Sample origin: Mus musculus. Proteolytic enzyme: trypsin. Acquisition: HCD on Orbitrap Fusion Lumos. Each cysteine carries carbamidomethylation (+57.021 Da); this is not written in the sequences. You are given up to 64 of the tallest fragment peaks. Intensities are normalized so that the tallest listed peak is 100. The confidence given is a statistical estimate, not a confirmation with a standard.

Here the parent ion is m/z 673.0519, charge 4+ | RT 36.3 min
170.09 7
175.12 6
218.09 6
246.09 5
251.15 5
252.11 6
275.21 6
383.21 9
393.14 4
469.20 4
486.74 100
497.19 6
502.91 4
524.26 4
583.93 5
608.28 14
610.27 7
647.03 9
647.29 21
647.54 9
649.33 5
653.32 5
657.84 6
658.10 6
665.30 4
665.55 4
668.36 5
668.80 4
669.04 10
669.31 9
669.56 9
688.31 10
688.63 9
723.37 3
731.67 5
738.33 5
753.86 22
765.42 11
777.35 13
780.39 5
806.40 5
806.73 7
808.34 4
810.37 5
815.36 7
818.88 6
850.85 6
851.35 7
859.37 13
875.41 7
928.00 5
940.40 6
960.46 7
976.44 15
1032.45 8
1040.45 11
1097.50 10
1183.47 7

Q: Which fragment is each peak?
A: 175.12: y1, 218.09: a2, 246.09: b2, 251.15: internal HI, 252.11: internal NH, 469.20: a4, 486.74: y6^2, 497.19: b4, 502.91: y10^3, 524.26: y3, 583.93: y12^3, 608.28: y8^2, 610.27: b5, 668.80: precursor-17^4, 731.67: y16^3, 738.33: b6, 753.86: y10^2, 777.35: y17^3, 808.34: b7-17, 815.36: y18^3, 850.85: b14-17^2, 851.35: b14-17^2 iso1, 859.37: b14^2, 875.41: y12^2, 940.40: b8, 976.44: y14^2, 1040.45: y15^2, 1183.47: b10

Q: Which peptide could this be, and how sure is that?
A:
1. NMNHIQSDNEYKQDYREWYR	0.99

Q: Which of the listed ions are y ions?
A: y1, y3, y6, y8, y10, y12, y14, y15, y16, y17 and y18.

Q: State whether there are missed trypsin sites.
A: Yes, 2; the enzyme did not cut after K12 and R16.